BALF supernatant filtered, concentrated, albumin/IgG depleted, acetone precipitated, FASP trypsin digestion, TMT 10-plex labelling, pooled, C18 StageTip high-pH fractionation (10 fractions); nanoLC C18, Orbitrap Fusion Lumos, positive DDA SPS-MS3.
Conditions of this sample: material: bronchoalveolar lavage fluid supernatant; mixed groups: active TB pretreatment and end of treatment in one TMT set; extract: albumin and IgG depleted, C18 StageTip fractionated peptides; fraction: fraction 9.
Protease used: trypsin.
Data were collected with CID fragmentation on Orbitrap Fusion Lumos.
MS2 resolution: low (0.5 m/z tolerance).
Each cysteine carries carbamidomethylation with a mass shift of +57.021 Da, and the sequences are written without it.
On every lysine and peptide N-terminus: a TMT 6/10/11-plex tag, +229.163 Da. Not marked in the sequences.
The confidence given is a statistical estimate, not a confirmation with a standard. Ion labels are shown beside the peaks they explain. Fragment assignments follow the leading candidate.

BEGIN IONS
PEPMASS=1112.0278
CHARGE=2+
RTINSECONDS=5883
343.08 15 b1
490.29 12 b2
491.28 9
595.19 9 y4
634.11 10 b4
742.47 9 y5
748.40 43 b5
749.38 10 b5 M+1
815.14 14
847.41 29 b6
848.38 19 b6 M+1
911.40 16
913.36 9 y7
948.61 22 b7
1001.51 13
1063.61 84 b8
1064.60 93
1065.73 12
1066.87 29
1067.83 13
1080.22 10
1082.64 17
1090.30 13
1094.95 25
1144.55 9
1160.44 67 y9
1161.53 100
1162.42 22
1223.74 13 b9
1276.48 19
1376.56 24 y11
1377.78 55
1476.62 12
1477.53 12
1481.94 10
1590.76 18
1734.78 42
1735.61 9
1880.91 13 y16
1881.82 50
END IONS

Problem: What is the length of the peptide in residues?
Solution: Residue count: 17.

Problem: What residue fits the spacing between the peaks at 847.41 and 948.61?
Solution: The step is 101.20; threonine (T) has residue mass 101.05 and matches it.

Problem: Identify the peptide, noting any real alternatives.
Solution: LFGSNVTDCSGNFCLFR - 0.99